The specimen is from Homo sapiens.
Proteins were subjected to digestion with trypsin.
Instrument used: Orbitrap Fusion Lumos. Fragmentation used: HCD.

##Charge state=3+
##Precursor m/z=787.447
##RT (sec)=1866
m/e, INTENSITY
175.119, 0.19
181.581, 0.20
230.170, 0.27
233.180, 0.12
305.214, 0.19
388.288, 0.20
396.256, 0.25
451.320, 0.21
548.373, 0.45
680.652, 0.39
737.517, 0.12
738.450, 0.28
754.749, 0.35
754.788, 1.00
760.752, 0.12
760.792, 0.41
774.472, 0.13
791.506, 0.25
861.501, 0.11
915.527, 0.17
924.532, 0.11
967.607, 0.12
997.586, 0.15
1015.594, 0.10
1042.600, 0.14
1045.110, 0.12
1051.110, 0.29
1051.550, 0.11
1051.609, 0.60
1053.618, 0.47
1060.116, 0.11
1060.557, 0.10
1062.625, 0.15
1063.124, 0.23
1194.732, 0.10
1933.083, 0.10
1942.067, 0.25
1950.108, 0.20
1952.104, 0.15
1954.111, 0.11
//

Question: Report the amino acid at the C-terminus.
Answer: Lysine, i.e. K.

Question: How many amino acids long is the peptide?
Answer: Residues: 12.

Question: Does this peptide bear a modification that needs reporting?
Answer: Yes, the following: a TMTpro tag on the N-terminus, a TMTpro tag on K1, phosphorylation on S8 and a TMTpro tag on K12.

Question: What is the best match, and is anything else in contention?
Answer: [TMTpro]-K[TMTpro]TEVQAHS[Phospho]PSRK[TMTpro]
Match confidence: 0.99

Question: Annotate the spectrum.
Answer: 754.79 -> precursor-H3PO4 3+ | 396.26 -> y4 2+ | 791.51 -> y4 | 451.32 -> y1 | 305.21 -> cleaved tag | 997.59 -> y6-H3PO4 | 774.47 -> y4-NH3 | 967.61 -> b3 | 737.52 -> b1 | 1194.73 -> b5

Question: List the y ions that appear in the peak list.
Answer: y1 and y4.

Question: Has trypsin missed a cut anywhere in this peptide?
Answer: 2; cleavage was missed after K1 and R11.